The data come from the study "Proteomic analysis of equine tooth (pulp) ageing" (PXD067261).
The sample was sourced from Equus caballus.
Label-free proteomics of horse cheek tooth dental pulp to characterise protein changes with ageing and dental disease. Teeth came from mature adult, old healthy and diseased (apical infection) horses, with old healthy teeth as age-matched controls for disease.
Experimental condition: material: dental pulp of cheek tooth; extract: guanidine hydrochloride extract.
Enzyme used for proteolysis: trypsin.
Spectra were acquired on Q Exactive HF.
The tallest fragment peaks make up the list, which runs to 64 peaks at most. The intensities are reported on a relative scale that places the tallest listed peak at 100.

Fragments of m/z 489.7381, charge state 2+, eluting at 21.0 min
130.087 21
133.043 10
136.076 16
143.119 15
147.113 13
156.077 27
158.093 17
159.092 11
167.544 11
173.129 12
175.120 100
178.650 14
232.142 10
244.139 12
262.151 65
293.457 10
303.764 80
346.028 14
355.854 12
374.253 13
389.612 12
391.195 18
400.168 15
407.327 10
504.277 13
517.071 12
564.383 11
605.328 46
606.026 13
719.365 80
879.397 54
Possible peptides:
#1 VC[Carbamidomethyl]NTLESR, 0.99
Chemical formula: C38H67N13O15S
Mass error: +1.7 ppm
Share of listed intensity explained: 54%
Cleavages seen: 7 of 7
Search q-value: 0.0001
From protein: ATPase H+ transporting V1 subunit E1 (ATP6V1E1, A0A9L0T6P7)
Protein positions: 192-199
Taxon: Equus caballus
Observed mass: 977.462 Da
Order taken from the database: none
Fragment matches: 175.120 [y1]; 262.151 [y2]; 391.195 [y3]; 504.277 [y4]; 605.328 [y5]; 719.365 [y6]; 879.397 [y7]; 158.093 [y1-NH3]; 244.139 [y2-H2O]; 133.043 [Imm-C(cam)]